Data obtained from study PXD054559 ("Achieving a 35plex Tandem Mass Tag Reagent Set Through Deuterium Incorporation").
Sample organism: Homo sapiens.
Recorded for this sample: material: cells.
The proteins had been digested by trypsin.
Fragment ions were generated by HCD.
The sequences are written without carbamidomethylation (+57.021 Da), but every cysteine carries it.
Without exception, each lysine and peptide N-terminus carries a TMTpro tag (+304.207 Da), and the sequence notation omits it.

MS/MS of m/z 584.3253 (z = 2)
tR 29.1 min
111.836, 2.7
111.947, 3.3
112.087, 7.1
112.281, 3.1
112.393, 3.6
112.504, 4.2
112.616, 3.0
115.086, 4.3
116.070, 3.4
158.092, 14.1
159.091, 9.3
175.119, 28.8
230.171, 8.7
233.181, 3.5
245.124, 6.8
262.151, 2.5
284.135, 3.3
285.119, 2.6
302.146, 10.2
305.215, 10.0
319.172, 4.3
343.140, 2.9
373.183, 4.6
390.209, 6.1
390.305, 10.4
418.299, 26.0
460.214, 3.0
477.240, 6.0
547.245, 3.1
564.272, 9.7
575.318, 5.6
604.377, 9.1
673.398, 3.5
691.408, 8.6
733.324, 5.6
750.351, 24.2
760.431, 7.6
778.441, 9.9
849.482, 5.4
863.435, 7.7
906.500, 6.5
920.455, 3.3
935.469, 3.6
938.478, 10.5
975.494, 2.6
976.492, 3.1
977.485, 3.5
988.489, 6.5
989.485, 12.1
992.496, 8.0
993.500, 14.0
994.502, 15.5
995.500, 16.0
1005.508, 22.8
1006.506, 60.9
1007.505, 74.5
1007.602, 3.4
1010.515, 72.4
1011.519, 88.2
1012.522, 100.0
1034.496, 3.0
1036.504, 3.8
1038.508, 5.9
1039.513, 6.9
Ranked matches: {"LWSSAGSR": "99%"}
PTMs: only the fixed ones
Formula: C45[13C]7H83N13[15N]2O15
Error: -0.7 ppm
Intensity explained: 29%
Bond coverage: 7 of 7
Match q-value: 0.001
Cleavage: one end was not made by the enzyme
Residues whose order the peaks leave open: none
Ions assigned: 112.09 (imm(R-NH3)) | 158.09 (y1-NH3) | 159.09 (imm(W)) | 175.12 (y1) | 245.12 (y2-NH3) | 262.15 (y2) | 302.15 (y3-NH3) | 305.22 (cleaved tag) | 319.17 (y3) | 373.18 (y4-NH3) | 390.21 (y4) | 390.31 (a1) | 418.30 (b1) | 460.21 (y5-NH3) | 477.24 (y5) | 547.25 (y6-NH3) | 564.27 (y6) | 575.32 (precursor-H2O 2+) | 604.38 (b2) | 673.40 (b3-H2O) | 691.41 (b3) | 733.32 (y7-NH3) | 750.35 (y7) | 760.43 (b4-H2O) | 778.44 (b4) | 849.48 (b5) | 906.50 (b6)